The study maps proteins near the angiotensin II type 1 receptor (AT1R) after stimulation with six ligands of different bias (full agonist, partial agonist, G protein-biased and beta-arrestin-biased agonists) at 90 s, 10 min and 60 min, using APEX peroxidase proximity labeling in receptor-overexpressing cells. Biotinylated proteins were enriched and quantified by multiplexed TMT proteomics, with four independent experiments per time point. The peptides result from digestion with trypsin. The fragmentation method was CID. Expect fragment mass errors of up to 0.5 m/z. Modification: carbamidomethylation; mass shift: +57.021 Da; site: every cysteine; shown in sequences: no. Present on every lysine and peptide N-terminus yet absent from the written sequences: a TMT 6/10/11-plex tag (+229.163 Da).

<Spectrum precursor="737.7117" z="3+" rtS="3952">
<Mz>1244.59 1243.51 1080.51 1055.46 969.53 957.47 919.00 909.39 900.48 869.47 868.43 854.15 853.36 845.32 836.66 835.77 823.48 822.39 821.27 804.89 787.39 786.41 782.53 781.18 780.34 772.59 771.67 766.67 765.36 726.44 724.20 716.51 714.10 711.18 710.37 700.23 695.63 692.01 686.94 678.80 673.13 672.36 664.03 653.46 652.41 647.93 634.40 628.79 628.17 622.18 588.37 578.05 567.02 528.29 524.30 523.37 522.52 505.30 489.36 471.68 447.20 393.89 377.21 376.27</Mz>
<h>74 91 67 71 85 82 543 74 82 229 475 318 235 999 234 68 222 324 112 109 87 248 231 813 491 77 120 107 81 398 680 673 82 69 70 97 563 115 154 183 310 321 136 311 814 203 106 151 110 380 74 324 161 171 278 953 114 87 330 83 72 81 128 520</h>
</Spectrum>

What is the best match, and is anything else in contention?
1. FQEFSPNYM(ox)GLEFK (confidence 0.99)

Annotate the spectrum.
{"y1": 376.27, "b2": 505.30, "y2": 523.37, "y2 13C": 524.30, "y7++": 567.02, "b8++": 622.18, "b3 or y3-H2O": 634.40, "y3": 652.41, "y3 13C": 653.46, "y9++": 672.36, "b9++": 695.63, "b10++": 724.20, "y4": 765.36, "b11++": 780.34, "y5": 822.39, "y5 13C": 823.48, "b12-H2O++": 835.77, "y12++": 854.15, "b5": 868.43, "b5 13C": 869.47, "y6": 969.53}

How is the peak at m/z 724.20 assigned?
The ion at m/z 724.20 is b10++, corresponding to the first 10 residues (FQEFSPNYMG), charge 2+.